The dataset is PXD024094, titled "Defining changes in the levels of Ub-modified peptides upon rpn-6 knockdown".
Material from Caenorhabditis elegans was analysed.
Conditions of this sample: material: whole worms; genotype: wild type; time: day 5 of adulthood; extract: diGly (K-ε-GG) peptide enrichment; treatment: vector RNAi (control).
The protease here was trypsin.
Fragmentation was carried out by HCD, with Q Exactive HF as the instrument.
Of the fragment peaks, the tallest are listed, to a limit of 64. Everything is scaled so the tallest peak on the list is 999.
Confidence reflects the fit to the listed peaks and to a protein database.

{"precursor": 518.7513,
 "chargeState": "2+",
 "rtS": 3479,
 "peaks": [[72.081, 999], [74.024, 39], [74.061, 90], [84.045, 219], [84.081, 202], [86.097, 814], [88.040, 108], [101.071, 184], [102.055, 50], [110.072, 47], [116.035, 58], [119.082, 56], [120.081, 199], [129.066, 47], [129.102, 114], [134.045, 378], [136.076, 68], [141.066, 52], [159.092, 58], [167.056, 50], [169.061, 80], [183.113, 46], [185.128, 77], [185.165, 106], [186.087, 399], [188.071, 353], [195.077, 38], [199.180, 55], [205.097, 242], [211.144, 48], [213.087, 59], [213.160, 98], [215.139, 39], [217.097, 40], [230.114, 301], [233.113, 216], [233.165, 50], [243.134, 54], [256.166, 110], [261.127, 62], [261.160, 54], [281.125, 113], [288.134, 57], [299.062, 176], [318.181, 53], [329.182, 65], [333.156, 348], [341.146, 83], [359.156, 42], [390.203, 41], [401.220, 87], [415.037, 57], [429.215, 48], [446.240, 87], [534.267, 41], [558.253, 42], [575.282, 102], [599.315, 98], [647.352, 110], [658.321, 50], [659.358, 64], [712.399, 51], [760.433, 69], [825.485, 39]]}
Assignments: 134.045 [y1], 233.113 [y2], 186.087 [b2], 333.156 [b3], 446.240 [b4], 575.282 [b5], 116.035 [y1-H2O], 169.061 [b2-NH3], 429.215 [b4-NH3], 558.253 [b5-NH3], 658.321 [b6-H2O], 215.139 [int. LE-CO], 230.114 [int. TQ], 233.165 [int. FL-CO], 243.134 [int. LE], 261.160 [int. FL], 329.182 [int. TQV], 341.146 [int. ETQ-H2O], 359.156 [int. ETQ], 390.203 [int. FLE], 72.081 [imm V], 74.061 [imm T], 84.045 [imm E-H2O], 86.097 [imm L/I], 88.040 [imm D], 101.071 [imm Q], 102.055 [imm E], 120.081 [imm F]
Possible peptides:
1) ANFLETQVD, very strong
Modifications: none | Formula: C45H69N11O17 | Monoisotopic mass: 1035.4873 Da | Precursor mass error: +0.7 ppm | Intensity explained: 63% | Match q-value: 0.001 | Organism: Caenorhabditis elegans | Measured neutral mass: 1035.488 Da | Peptide ends: one end was not made by the enzyme | Residues the ladder does not order: A1-N2, T6-Q7